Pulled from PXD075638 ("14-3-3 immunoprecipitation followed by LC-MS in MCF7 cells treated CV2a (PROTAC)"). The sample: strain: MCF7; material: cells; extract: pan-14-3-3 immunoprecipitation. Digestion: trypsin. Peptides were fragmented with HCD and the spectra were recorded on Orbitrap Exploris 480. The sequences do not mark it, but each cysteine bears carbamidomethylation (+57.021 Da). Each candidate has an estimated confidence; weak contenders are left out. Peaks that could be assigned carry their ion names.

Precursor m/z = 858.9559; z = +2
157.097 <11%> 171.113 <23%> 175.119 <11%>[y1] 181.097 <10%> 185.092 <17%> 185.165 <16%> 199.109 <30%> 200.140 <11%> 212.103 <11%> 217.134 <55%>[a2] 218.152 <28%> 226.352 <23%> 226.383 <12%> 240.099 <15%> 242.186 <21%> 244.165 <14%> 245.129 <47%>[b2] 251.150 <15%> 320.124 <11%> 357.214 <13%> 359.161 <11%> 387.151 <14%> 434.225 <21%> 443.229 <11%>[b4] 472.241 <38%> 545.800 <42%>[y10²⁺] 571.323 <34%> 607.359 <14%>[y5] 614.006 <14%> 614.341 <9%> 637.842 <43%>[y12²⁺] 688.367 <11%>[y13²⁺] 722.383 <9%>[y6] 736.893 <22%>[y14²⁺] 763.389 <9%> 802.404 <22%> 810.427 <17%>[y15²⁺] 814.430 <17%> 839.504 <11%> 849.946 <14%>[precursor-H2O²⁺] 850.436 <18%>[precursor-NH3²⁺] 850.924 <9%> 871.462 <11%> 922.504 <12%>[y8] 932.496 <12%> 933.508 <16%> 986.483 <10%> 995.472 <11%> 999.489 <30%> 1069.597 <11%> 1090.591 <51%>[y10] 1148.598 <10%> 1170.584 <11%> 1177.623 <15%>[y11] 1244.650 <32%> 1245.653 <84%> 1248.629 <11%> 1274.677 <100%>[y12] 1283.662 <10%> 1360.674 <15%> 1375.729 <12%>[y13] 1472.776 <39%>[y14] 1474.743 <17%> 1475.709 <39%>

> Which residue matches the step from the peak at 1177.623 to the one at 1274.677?
The difference is 97.054, which corresponds to proline (P), residue mass 97.053.

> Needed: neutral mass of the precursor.
From (m/z − 1.00728) × 2 we get 1715.897 Da.

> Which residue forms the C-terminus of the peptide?
Arginine [R].

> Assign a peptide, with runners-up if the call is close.
1. PFPTPSPASLDVYVAR, probability 99%